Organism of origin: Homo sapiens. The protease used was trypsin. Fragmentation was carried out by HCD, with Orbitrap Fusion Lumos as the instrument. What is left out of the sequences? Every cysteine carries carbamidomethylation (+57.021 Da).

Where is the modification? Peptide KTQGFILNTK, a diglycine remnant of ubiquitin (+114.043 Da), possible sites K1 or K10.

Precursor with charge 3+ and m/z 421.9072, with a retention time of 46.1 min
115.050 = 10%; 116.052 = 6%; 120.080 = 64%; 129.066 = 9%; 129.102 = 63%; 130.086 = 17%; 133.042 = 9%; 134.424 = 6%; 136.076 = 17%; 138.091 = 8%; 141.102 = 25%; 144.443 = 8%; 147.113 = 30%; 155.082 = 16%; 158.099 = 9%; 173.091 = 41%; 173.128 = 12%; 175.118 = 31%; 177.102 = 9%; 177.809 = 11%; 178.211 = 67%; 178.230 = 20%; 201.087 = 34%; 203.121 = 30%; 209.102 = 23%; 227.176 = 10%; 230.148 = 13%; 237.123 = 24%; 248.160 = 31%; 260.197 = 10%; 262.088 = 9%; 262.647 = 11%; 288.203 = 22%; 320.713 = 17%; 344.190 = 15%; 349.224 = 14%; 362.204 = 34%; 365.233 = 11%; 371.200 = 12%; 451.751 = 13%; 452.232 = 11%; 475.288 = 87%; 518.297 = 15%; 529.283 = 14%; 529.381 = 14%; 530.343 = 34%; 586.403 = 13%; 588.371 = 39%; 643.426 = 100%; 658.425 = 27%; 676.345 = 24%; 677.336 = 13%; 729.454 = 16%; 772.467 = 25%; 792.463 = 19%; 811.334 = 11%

The answer is K1, corresponding to K[GG]TQGFILNTK. Ion evidence (y2 at 248.160, y4 at 475.288 and y5 at 588.371) fits K1, not K10.

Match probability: 99%
Assigned peaks:
147.113 y1
248.160 y2
362.204 y3
475.288 y4
588.371 y5
792.463 y7
344.190 b2
529.283 b4
676.345 b5
451.751 b7++
129.102 y1-H2O
130.086 y1-NH3
230.148 y2-H2O
173.091 y3-NH3++
120.080 immonium F